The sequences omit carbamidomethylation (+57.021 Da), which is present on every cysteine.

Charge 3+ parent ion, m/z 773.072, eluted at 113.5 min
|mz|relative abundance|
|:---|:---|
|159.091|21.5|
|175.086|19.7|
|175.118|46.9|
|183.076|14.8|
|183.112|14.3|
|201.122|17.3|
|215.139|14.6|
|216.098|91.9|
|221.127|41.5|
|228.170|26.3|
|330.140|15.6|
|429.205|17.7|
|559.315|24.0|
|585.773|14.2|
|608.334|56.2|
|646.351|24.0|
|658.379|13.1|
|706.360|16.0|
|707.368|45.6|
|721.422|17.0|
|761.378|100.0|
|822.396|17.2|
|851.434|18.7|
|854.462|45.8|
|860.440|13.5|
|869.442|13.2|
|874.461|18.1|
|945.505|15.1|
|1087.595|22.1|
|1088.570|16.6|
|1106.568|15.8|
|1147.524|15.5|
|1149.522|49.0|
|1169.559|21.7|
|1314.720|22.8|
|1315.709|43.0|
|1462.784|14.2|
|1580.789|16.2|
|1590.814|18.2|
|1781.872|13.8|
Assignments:
* 608.334 = y6
* 721.422 = y7
* 1087.595 = y10
* 1314.720 = y13
* 1590.814 = y15
* 216.098 = b2
* 330.140 = b3
* 429.205 = b4
* 228.170 = y2-H2O
* 851.434 = y16-NH3(2+)
Candidate: NTNVVAQEFGGITQHIGAFSVK [90%]
Explained intensity: 29%
Cleavages seen: 8 of 21
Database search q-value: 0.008

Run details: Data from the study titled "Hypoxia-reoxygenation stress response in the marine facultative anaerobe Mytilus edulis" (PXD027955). Sample: Mytilus edulis. Conditions of this sample: material: digestive gland mitochondria; extract: phosphoprotein enrichment; treatment: normoxic control. Cleaved with trypsin. Spectrometer: Q Exactive.